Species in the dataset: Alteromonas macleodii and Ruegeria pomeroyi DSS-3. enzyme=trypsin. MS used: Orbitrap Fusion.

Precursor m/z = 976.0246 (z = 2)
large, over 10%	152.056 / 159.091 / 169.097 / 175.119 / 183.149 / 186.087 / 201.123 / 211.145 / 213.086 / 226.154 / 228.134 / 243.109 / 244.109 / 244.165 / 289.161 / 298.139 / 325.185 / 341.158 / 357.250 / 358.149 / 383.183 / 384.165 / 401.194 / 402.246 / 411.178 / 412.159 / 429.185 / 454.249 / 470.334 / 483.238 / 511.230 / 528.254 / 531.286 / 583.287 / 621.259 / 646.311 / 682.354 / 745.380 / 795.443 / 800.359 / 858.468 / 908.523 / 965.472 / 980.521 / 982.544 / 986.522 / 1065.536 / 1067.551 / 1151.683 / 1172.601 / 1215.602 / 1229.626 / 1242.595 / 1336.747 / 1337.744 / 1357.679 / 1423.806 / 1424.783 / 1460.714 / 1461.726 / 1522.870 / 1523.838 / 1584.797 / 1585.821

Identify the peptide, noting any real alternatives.
ANGWVSGQPWGIEVLLPK
Assignment confidence: firm
Could also be: none

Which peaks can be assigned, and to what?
[(159.091, "imm(W)"), (186.087, "b2"), (226.154, "y2-H2O"), (243.109, "b3"), (244.165, "y2"), (341.158, "int PWG"), (357.250, "y3"), (358.149, "int NGW"), (401.194, "a4"), (411.178, "b4-H2O"), (412.159, "b4-NH3"), (429.185, "b4"), (470.334, "y4"), (511.230, "b5-NH3"), (528.254, "b5"), (583.287, "int PWGIE"), (682.354, "int PWGIEV"), (800.359, "b8"), (1151.683, "y10"), (1336.747, "y12"), (1337.744, "y12 iso1"), (1423.806, "y13"), (1522.870, "y14")]

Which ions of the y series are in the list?
y2, y3, y4, y10, y12, y13 and y14.

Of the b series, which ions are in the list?
b2, b3, b4, b5 and b8.